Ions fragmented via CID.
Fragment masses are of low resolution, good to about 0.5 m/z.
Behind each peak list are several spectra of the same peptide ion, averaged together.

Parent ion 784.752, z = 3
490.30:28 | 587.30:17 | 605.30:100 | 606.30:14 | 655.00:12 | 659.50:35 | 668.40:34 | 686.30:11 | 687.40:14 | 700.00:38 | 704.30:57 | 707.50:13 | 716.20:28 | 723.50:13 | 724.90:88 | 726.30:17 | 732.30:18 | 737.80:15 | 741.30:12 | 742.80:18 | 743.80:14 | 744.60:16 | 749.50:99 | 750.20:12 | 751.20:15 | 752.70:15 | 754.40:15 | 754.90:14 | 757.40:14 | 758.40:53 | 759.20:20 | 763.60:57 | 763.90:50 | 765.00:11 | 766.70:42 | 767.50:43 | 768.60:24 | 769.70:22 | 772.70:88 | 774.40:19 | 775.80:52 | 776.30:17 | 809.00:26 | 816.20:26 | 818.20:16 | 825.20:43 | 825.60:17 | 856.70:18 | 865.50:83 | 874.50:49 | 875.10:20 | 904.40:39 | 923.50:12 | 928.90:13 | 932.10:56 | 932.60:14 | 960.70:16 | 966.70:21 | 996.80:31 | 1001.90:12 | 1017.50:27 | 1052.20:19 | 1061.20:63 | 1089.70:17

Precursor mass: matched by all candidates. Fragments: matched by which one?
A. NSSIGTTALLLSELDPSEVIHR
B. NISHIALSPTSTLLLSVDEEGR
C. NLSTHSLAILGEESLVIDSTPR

Option B. Per candidate, the matched b and y ions number 3 for A, 16 for B and 3 for C.

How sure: 0.99
Peak annotations: y4 = 490.30 | y5 = 605.30 | y6 = 704.30 | y8 = 904.40 | y9 = 1017.50 | b7 = 749.50 | b13^2 = 668.40 | b14^2 = 724.90 | b16^2 = 825.20 | b17^2 = 874.50 | b18^2 = 932.10 | b19^2 = 996.80 | b20^2 = 1061.20 | b21^2 = 1089.70 | y5-18 = 587.30 | y6-18 = 686.30 | b20-18^2 = 1052.20 | y5 13C = 606.30